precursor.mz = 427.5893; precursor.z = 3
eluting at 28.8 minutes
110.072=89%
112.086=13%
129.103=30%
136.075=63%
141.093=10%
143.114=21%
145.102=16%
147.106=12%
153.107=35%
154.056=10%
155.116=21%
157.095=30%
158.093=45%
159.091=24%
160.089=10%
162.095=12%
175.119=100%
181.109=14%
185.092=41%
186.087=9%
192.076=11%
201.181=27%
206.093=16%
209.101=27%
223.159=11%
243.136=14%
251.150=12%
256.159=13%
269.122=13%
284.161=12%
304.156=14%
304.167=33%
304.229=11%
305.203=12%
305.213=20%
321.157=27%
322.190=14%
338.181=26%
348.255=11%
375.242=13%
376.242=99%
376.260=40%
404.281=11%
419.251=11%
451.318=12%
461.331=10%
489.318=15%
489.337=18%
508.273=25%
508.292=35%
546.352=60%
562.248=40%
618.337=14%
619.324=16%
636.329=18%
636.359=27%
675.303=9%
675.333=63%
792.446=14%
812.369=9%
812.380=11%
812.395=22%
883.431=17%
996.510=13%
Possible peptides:
1) (itraq8)-ALGVQGIYR, probability 0.99
PTMs: an iTRAQ 8-plex tag on the N-terminus | Formula: C51[13C]7H97N16[15N]O15 | Share of listed intensity explained: 30% | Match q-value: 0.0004 | Protein match: GEM interacting protein (GMIP, A0ABI8AQX1) | Protein positions: 577-585 | Organism: Felis catus
Annotated peaks: 175.119: y1, 338.181: y2, 508.292: y4, 636.359: y5, 792.446: y7, 489.337: b2, 546.352: b3, 158.093: y1-NH3, 321.157: y2-NH3, 619.324: y5-NH3, 348.255: a1, 461.331: a2, 136.075: Y immonium, 305.213: intact tag

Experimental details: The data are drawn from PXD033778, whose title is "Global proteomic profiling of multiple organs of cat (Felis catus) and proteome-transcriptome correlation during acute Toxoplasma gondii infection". Biological source: Felis catus. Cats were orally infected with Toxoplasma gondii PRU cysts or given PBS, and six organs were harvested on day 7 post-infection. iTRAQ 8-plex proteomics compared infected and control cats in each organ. Conditions of this sample: time: 7 days post-infection. Enzyme: trypsin. Spectrometer: TripleTOF 5600.